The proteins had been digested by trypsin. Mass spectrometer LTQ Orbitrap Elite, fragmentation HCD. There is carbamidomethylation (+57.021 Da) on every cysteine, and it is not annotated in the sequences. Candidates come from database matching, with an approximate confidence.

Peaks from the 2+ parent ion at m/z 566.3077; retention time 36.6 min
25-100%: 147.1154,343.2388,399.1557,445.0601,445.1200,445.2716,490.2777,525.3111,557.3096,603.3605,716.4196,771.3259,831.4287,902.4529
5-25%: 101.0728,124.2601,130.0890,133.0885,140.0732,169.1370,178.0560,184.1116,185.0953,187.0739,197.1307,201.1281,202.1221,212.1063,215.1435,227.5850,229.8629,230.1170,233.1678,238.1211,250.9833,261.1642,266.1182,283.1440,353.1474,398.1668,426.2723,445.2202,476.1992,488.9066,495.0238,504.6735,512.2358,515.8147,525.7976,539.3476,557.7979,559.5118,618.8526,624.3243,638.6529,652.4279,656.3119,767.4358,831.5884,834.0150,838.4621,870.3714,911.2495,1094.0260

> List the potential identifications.
1) QTADILM[Oxidation]PVK (secure)

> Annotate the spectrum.
a1: 101.0728
y1-NH3: 130.0890
y1: 147.1154
internal PV-CO: 169.1370
internal AD: 187.0739
internal PV: 197.1307
a2: 202.1221
b2-H2O: 212.1063
b2: 230.1170
b3-H2O: 283.1440
y3: 343.2388
b4-H2O: 398.1668
b4-NH3: 399.1557
y4-CH4SO: 426.2723
y4: 490.2777
b5-NH3: 512.2358
parent-H2O²⁺: 557.3096
parent-NH3²⁺: 557.7979
y5: 603.3605

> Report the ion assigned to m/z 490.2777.
m/z 490.2777 represents y4, namely the last 4 residues (MPVK), charge 1+.